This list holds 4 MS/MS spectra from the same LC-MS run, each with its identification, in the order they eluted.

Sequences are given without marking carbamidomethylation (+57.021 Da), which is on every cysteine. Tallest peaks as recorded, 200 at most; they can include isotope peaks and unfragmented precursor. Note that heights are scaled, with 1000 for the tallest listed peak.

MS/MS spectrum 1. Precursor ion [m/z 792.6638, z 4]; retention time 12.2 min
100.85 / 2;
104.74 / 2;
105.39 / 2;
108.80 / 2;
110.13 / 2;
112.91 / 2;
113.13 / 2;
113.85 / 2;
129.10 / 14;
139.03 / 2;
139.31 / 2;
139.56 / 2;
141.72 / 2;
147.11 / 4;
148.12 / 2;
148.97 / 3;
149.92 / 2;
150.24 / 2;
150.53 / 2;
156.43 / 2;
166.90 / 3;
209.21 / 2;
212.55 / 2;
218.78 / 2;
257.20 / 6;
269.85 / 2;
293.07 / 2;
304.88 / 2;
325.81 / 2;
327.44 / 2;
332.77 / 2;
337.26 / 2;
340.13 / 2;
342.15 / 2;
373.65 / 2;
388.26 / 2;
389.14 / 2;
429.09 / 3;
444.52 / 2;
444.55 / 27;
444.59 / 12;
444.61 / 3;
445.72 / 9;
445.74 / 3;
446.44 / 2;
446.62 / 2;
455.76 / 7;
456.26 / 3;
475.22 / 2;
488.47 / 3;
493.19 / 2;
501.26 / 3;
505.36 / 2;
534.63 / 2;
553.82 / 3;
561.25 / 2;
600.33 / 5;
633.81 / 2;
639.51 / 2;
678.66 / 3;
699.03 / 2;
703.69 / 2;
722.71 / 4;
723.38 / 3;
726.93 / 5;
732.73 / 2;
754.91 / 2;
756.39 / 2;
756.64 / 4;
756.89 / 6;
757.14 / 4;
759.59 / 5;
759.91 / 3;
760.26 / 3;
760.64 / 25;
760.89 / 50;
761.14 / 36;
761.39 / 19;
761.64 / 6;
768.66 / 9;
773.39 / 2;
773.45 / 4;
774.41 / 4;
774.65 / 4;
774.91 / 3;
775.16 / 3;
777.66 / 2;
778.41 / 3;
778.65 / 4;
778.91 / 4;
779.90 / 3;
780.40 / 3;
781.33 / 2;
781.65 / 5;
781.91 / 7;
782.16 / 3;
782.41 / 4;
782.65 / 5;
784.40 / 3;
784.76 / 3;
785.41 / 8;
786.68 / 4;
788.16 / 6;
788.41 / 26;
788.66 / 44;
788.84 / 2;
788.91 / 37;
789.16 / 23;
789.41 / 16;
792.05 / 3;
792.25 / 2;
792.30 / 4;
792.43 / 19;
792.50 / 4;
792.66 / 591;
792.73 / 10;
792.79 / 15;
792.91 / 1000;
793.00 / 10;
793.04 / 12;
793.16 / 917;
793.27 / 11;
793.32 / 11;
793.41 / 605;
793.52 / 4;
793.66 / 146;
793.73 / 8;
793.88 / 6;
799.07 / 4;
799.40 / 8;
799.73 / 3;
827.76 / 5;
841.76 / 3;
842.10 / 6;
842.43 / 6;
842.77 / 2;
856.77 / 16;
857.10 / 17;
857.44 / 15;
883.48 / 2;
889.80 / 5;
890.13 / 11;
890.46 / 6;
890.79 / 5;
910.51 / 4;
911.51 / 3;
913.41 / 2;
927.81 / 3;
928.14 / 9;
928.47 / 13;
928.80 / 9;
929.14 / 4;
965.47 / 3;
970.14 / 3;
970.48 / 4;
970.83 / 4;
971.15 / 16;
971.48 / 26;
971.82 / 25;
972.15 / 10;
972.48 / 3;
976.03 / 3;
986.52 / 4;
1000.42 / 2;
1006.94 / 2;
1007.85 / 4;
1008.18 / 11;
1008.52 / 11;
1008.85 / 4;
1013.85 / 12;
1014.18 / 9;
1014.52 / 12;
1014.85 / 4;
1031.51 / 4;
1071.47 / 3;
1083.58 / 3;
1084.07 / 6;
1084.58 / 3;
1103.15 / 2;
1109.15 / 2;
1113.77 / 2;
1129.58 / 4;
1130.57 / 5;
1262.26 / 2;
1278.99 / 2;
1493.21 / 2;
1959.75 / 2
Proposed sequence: KKEDVSESVGASGQRPVFCPVHKQEQLK (99%)
Modifications: only the fixed ones | Organism: Homo sapiens
Ion assignments: b2(2+) = 129.10 | y1 = 147.11 | b2 = 257.20 | y3 = 388.26 | y7(2+) = 455.76 | y7(2+) M+1 = 456.26 | b4 = 501.26 | y9(2+) = 553.82 | b5 = 600.33 | y19(3+) = 722.71 | y27(4+) = 760.64 | y27(4+) M+1 = 760.89 | y27(4+) M+2 = 761.14 | y27(4+) M+3 = 761.39 | y6 = 773.45 | b15(2+) = 779.90 | b15(2+) M+1 = 780.40 | y21(3+) = 784.76 | precursor-H2O(4+) = 788.16 | precursor-NH3(4+) = 788.41 | precursor-NH3(4+) M+1 = 788.66 | precursor-NH3(4+) M+2 = 788.91 | precursor-NH3(4+) M+3 = 789.16 | precursor(4+) = 792.66 | precursor(4+) M+1 = 792.91 | precursor(4+) M+2 = 793.16 | precursor(4+) M+3 = 793.41 | b22(3+) = 799.07 | b22(3+) M+1 = 799.40 | b22(3+) M+2 = 799.73 | y22(3+) = 827.76 | b23(3+) = 841.76 | b23(3+) M+1 = 842.10 | b23(3+) M+2 = 842.43 | b23(3+) M+3 = 842.77 | y23(3+) = 856.77 | y23(3+) M+1 = 857.10 | y23(3+) M+2 = 857.44 | y14(2+) = 883.48 | y24(3+) = 889.80 | y24(3+) M+1 = 890.13 | y24(3+) M+2 = 890.46 | y24(3+) M+3 = 890.79 | y7 = 910.51 | y7 M+1 = 911.51 | y25(3+) = 928.14 | y25(3+) M+1 = 928.47 | y25(3+) M+2 = 928.80 | y25(3+) M+3 = 929.14 | b26(3+) = 970.14 | b26(3+) M+1 = 970.48 | y26(3+) = 971.15 | y26(3+) M+1 = 971.48 | y26(3+) M+2 = 971.82 | y26(3+) M+3 = 972.15 | y16(2+) = 976.03 | b27(3+) = 1007.85 | b27(3+) M+1 = 1008.18 | b27(3+) M+2 = 1008.52 | b27(3+) M+3 = 1008.85 | y27(3+) = 1013.85 | y27(3+) M+1 = 1014.18 | y27(3+) M+2 = 1014.52 | y27(3+) M+3 = 1014.85 | b19(2+) = 1031.51 | y19(2+) = 1083.58 | b21(2+) = 1129.58 | b11 = 1130.57

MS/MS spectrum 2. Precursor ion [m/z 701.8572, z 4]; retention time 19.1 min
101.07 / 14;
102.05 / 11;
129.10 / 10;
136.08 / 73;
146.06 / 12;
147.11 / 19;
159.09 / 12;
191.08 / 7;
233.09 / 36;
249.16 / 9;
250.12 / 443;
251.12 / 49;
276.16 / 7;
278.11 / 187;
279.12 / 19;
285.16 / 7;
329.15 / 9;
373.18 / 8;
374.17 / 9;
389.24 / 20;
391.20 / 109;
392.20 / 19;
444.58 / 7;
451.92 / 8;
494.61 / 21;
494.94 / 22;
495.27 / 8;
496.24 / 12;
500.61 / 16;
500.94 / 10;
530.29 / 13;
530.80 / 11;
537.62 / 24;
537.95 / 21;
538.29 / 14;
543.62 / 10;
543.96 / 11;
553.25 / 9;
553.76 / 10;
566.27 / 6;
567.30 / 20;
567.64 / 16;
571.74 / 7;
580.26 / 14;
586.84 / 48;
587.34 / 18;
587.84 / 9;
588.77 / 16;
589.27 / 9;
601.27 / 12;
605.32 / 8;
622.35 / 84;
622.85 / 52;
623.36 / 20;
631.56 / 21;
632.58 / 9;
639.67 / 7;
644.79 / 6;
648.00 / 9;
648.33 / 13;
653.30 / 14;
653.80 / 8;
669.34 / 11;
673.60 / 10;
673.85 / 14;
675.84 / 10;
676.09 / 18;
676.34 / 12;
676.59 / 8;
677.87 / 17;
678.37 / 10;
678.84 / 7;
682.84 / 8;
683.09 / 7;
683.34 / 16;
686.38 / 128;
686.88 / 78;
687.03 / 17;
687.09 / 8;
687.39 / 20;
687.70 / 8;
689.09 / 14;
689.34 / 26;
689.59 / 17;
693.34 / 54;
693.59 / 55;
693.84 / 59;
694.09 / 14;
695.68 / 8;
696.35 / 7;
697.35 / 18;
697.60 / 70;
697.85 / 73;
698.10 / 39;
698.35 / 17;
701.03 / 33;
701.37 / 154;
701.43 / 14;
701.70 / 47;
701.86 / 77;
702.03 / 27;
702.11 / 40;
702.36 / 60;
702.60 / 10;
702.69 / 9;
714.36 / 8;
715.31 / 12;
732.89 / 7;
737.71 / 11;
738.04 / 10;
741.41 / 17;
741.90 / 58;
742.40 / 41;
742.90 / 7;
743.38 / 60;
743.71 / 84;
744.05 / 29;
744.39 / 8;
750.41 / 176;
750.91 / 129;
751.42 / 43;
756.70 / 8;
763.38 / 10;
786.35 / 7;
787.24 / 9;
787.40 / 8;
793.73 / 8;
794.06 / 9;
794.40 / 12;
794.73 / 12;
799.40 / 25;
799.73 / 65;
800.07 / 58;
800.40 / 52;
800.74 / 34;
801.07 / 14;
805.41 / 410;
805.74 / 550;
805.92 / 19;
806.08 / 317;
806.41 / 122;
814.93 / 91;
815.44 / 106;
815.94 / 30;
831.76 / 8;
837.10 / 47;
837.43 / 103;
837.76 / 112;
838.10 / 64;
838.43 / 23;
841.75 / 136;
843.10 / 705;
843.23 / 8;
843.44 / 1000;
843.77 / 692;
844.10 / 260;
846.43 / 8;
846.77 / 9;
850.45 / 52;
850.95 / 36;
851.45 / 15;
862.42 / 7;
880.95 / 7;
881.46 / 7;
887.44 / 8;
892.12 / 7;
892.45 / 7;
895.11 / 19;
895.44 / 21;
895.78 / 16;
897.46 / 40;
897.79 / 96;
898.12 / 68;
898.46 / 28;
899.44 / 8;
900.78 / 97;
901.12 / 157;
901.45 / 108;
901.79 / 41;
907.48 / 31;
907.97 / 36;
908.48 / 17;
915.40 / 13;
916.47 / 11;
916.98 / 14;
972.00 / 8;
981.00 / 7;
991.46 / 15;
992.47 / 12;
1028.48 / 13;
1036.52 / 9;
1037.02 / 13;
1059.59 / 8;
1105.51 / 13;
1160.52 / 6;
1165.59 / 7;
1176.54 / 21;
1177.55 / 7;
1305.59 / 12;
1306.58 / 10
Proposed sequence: NYLWREENAEQQALAAKREDLEK (99%)
Modifications: none | Organism: Homo sapiens
Ion assignments: imm(Q) = 101.07 | imm(E) = 102.05 | y1-H2O = 129.10 | imm(Y) = 136.08 | y1 = 147.11 | imm(W) = 159.09 | a2 = 250.12 | a2 M+1 = 251.12 | y2 = 276.16 | b2 = 278.11 | b2 M+1 = 279.12 | b3-H2O = 373.18 | b3-NH3 = 374.17 | y3 = 389.24 | b3 = 391.20 | b3 M+1 = 392.20 | b7(2+) = 496.24 | y13(3+) = 500.61 | y13(3+) M+1 = 500.94 | y9(2+) = 530.29 | y9(2+) M+1 = 530.80 | y14(3+) = 543.62 | y14(3+) M+1 = 543.96 | b8(2+) = 553.25 | b8(2+) M+1 = 553.76 | y15(3+) = 567.30 | y15(3+) M+1 = 567.64 | b9-NH3(2+) = 580.26 | y10(2+) = 586.84 | y10(2+) M+1 = 587.34 | y10(2+) M+2 = 587.84 | b9(2+) = 588.77 | b9(2+) M+1 = 589.27 | WREE internal = 601.27 | y16(3+) = 605.32 | y11(2+) = 622.35 | y11(2+) M+1 = 622.85 | y11(2+) M+2 = 623.36 | y21(4+) = 632.58 | y17(3+) = 648.33 | b10(2+) = 653.30 | b10(2+) M+1 = 653.80 | y12-NH3(2+) = 677.87 | y12-NH3(2+) M+1 = 678.37 | y12(2+) = 686.38 | y12(2+) M+1 = 686.88 | y12(2+) M+2 = 687.39 | precursor-H2O(4+) = 697.35 | precursor-NH3(4+) = 697.60 | precursor-NH3(4+) M+1 = 697.85 | precursor-NH3(4+) M+2 = 698.10 | precursor-NH3(4+) M+3 = 698.35 | precursor(4+) = 701.86 | precursor(4+) M+1 = 702.11 | precursor(4+) M+2 = 702.36 | precursor(4+) M+3 = 702.60 | y13-H2O(2+) = 741.41 | y13-NH3(2+) = 741.90 | y13-NH3(2+) M+1 = 742.40 | y13-NH3(2+) M+2 = 742.90 | y19(3+) = 743.38 | y19(3+) M+1 = 743.71 | y19(3+) M+2 = 744.05 | y19(3+) M+3 = 744.39 | y13(2+) = 750.41 | y13(2+) M+1 = 750.91 | y13(2+) M+2 = 751.42 | y20(3+) = 805.41 | y20(3+) M+1 = 805.74 | y14-H2O(2+) = 805.92 | y20(3+) M+2 = 806.08 | y20(3+) M+3 = 806.41 | y14(2+) = 814.93 | y14(2+) M+1 = 815.44 | y14(2+) M+2 = 815.94 | y21(3+) = 843.10 | y21(3+) M+1 = 843.44 | y21(3+) M+2 = 843.77 | y21(3+) M+3 = 844.10 | y15(2+) = 850.45 | y15(2+) M+1 = 850.95 | y15(2+) M+2 = 851.45 | b6 = 862.42 | y22(3+) = 897.46 | y22(3+) M+1 = 897.79 | y22(3+) M+2 = 898.12 | y22(3+) M+3 = 898.46 | y16(2+) = 907.48 | y16(2+) M+1 = 907.97 | y16(2+) M+2 = 908.48 | y17(2+) = 972.00 | b7 = 991.46 | b7 M+1 = 992.47 | y18(2+) = 1036.52 | y18(2+) M+1 = 1037.02 | y9 = 1059.59 | b8 = 1105.51 | b9 = 1176.54 | b9 M+1 = 1177.55 | b10 = 1305.59

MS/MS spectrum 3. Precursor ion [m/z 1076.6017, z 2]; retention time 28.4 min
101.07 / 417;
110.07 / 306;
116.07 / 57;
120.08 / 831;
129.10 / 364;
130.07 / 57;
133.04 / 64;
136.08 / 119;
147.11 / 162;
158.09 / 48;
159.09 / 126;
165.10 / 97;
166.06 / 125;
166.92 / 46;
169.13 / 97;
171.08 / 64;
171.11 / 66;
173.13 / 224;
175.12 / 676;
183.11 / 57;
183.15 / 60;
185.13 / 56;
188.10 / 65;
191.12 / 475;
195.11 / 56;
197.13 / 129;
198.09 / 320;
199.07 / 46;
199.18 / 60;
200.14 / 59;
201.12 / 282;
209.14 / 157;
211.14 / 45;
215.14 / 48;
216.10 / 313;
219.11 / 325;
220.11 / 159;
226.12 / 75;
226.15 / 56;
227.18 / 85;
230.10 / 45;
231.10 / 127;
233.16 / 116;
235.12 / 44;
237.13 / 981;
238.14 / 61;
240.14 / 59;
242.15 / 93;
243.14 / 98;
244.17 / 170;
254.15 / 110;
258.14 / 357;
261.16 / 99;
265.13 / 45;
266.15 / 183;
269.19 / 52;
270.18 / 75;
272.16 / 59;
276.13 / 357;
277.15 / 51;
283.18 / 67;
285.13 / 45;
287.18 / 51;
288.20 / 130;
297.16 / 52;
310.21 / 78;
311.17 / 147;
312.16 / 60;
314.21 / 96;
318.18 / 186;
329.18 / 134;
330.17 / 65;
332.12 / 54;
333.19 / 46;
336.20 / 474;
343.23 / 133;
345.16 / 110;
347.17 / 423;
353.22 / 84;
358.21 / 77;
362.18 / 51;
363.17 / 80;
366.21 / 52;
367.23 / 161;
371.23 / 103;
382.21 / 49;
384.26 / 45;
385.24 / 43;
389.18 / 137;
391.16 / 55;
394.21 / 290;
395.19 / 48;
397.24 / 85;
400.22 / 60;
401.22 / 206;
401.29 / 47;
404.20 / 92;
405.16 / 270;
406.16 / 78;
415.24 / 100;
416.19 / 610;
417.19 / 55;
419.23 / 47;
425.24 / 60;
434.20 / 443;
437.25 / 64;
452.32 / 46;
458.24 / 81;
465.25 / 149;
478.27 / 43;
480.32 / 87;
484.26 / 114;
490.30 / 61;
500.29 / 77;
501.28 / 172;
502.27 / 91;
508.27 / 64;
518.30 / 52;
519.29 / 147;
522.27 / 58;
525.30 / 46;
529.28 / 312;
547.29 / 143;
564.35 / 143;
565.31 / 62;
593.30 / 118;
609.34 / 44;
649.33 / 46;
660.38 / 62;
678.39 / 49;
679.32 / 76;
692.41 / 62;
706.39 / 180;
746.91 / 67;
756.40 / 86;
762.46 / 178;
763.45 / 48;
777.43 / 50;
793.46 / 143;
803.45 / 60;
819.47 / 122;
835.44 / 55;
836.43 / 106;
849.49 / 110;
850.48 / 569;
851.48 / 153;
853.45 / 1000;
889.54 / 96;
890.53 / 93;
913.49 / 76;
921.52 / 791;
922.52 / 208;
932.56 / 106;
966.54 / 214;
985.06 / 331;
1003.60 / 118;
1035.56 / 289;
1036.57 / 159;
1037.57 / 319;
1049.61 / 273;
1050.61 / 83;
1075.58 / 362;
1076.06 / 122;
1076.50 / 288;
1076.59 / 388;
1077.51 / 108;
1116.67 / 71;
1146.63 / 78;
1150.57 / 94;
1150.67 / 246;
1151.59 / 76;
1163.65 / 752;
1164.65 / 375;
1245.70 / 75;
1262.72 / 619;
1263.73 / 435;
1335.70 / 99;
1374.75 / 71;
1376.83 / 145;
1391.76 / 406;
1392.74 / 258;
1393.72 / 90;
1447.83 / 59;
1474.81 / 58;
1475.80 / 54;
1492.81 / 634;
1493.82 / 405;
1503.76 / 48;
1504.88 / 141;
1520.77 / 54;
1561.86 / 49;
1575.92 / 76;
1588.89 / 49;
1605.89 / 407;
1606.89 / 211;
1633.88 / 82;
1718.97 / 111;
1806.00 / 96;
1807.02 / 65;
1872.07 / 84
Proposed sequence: AFQSLLTEVNKAGTQYLLR (99%)
Modifications: none | Organism: Homo sapiens
Ion assignments: imm(Q) = 101.07 | imm(F) = 120.08 | imm(Y) = 136.08 | y1-NH3 = 158.09 | y1 = 175.12 | a2 = 191.12 | b2 = 219.11 | y2 = 288.20 | QSL-H2O internal = 311.17 | TEV-H2O internal = 312.16 | SLL internal = 314.21 | QSL internal = 329.18 | TEV internal = 330.17 | FQS-H2O internal = 345.16 | b3 = 347.17 | FQS internal = 363.17 | y3-NH3 = 384.26 | y3 = 401.29 | b4-H2O = 416.19 | b4-H2O M+1 = 417.19 | b4 = 434.20 | QYLL internal = 518.30 | a5 = 519.29 | y9(2+) = 525.30 | b5-H2O = 529.28 | b5 = 547.29 | y4 = 564.35 | b6 = 660.38 | y5 = 692.41 | y13(2+) = 746.91 | y6 = 793.46 | y14(2+) = 803.45 | y7 = 850.48 | y7 M+1 = 851.48 | y8 = 921.52 | y8 M+1 = 922.52 | y9 = 1049.61 | y9 M+1 = 1050.61 | precursor(2+) = 1076.59 | y10-NH3 = 1146.63 | y10 = 1163.65 | y10 M+1 = 1164.65 | y11-NH3 = 1245.70 | y11 = 1262.72 | y11 M+1 = 1263.73 | y12 = 1391.76 | y13-H2O = 1474.81 | y13 = 1492.81 | y13 M+1 = 1493.82 | y14 = 1605.89 | y14 M+1 = 1606.89 | y15 = 1718.97 | y16 = 1806.00

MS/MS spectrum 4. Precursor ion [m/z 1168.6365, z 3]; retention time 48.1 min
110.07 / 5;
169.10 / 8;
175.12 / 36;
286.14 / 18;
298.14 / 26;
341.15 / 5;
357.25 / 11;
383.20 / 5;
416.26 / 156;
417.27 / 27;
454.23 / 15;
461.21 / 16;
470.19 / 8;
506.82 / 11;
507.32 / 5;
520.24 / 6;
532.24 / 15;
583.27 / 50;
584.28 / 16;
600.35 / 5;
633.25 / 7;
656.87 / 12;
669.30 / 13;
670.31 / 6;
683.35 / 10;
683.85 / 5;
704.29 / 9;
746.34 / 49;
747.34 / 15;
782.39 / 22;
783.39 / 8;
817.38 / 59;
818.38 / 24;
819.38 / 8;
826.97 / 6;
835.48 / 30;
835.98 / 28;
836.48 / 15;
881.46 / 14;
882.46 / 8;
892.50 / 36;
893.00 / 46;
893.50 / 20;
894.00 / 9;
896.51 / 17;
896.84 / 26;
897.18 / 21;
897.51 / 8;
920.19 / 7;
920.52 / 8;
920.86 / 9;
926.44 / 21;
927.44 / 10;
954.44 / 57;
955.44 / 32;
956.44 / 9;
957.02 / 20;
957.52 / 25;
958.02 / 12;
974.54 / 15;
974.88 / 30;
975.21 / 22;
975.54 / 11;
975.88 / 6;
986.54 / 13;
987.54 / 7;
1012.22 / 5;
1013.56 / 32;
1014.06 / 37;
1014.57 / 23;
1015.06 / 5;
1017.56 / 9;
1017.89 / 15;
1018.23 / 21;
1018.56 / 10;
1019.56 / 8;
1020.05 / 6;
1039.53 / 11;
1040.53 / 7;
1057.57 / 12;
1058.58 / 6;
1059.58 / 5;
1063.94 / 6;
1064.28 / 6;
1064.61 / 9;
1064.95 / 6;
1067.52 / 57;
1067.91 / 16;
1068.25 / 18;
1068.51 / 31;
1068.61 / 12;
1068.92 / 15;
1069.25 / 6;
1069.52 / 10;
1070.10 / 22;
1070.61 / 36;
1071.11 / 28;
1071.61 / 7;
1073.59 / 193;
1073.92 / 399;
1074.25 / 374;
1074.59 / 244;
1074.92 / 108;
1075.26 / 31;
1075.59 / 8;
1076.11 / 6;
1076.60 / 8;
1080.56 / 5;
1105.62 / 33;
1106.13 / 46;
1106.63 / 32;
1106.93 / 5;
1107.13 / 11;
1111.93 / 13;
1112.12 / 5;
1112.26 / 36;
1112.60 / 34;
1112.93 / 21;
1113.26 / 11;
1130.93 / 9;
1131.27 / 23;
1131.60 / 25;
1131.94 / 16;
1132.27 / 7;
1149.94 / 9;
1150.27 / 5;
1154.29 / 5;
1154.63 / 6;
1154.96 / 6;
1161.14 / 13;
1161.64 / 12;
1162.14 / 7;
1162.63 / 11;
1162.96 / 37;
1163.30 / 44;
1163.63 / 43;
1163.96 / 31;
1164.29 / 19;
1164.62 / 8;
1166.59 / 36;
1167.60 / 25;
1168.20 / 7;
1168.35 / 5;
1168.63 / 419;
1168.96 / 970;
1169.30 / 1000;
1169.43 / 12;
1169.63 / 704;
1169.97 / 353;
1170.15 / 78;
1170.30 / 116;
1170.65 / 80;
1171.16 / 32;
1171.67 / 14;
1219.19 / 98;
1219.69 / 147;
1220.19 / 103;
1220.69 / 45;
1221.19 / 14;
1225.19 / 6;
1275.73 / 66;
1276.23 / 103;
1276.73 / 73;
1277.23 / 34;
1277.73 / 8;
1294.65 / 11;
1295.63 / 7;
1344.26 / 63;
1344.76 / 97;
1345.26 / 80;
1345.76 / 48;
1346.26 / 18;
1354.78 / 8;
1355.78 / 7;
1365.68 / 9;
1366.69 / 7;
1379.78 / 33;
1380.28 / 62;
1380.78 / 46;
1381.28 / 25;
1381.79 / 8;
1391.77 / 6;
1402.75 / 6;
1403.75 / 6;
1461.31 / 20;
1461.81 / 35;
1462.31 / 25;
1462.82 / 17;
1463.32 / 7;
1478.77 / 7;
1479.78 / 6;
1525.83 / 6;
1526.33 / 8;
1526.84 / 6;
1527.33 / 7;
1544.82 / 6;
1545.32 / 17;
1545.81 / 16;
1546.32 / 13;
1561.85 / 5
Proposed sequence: LGDPAEYAHLVQAIIENPFLNGEVIRLDGAIR (99%)
Modifications: none | Organism: Homo sapiens
Ion assignments: imm(H) = 110.07 | PA internal = 169.10 | y1 = 175.12 | b3 = 286.14 | PAE internal = 298.14 | ENP internal = 341.15 | b4 = 383.20 | y4 = 416.26 | y4 M+1 = 417.27 | b5 = 454.23 | PAEY internal = 461.21 | y9(2+) = 506.82 | y9(2+) M+1 = 507.32 | PAEYA internal = 532.24 | b6 = 583.27 | b6 M+1 = 584.28 | y12(2+) = 656.87 | PAEYAH internal = 669.30 | PAEYAH internal M+1 = 670.31 | b13(2+) = 683.35 | b13(2+) M+1 = 683.85 | b7 = 746.34 | b7 M+1 = 747.34 | b8 = 817.38 | b8 M+1 = 818.38 | b8 M+2 = 819.38 | y15-NH3(2+) = 826.97 | y15(2+) = 835.48 | y15(2+) M+1 = 835.98 | y15(2+) M+2 = 836.48 | y16(2+) = 892.50 | y16(2+) M+1 = 893.00 | y16(2+) M+2 = 893.50 | y16(2+) M+3 = 894.00 | a9 = 926.44 | a9 M+1 = 927.44 | b9 = 954.44 | b9 M+1 = 955.44 | b9 M+2 = 956.44 | y17(2+) = 957.02 | y17(2+) M+1 = 957.52 | y17(2+) M+2 = 958.02 | y18(2+) = 1013.56 | y18(2+) M+1 = 1014.06 | y18(2+) M+2 = 1014.57 | y18(2+) M+3 = 1015.06 | a10 = 1039.53 | a10 M+1 = 1040.53 | b10 = 1067.52 | y19(2+) = 1070.10 | y19(2+) M+1 = 1070.61 | y19(2+) M+2 = 1071.11 | y19(2+) M+3 = 1071.61 | y29(3+) = 1073.59 | y29(3+) M+1 = 1073.92 | y29(3+) M+2 = 1074.25 | y29(3+) M+3 = 1074.59 | y20(2+) = 1105.62 | y20(2+) M+1 = 1106.13 | y20(2+) M+2 = 1106.63 | y20(2+) M+3 = 1107.13 | y30(3+) = 1111.93 | y30(3+) M+1 = 1112.26 | y30(3+) M+2 = 1112.60 | y30(3+) M+3 = 1112.93 | y31(3+) = 1130.93 | y31(3+) M+1 = 1131.27 | y31(3+) M+2 = 1131.60 | y31(3+) M+3 = 1131.94 | y21-NH3(2+) = 1161.14 | y21-NH3(2+) M+1 = 1161.64 | y21-NH3(2+) M+2 = 1162.14 | precursor-H2O(3+) = 1162.63 | precursor-NH3(3+) = 1162.96 | precursor-NH3(3+) M+1 = 1163.30 | precursor-NH3(3+) M+2 = 1163.63 | precursor-NH3(3+) M+3 = 1163.96 | b11 = 1166.59 | b11 M+1 = 1167.60 | precursor(3+) = 1168.63 | precursor(3+) M+1 = 1168.96 | precursor(3+) M+2 = 1169.30 | precursor(3+) M+3 = 1169.63 | y22(2+) = 1219.19 | y22(2+) M+1 = 1219.69 | y22(2+) M+2 = 1220.19 | y22(2+) M+3 = 1220.69 | y23(2+) = 1275.73 | y23(2+) M+1 = 1276.23 | y23(2+) M+2 = 1276.73 | y23(2+) M+3 = 1277.23 | b12 = 1294.65 | y24(2+) = 1344.26 | y24(2+) M+1 = 1344.76 | y24(2+) M+2 = 1345.26 | y24(2+) M+3 = 1345.76 | b13 = 1365.68 | b13 M+1 = 1366.69 | y25(2+) = 1379.78 | y25(2+) M+1 = 1380.28 | y25(2+) M+2 = 1380.78 | y25(2+) M+3 = 1381.28 | y26(2+) = 1461.31 | y26(2+) M+1 = 1461.81 | y26(2+) M+2 = 1462.31 | y26(2+) M+3 = 1462.82 | b14 = 1478.77 | b14 M+1 = 1479.78 | y27(2+) = 1525.83 | y27(2+) M+1 = 1526.33 | y27(2+) M+2 = 1526.84 | y27(2+) M+3 = 1527.33 | b28(2+) = 1544.82 | b28(2+) M+1 = 1545.32 | b28(2+) M+2 = 1545.81 | b28(2+) M+3 = 1546.32

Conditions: The sample is from Homo sapiens. Sample details: clinical group: histologically normal; time: fetal; material: ovary; extract: basic reversed-phase peptide fractionation; method: basic reversed-phase fractionation, LTQ Orbitrap Velos; fraction: 03. Digestion: trypsin. Fragmentation | HCD.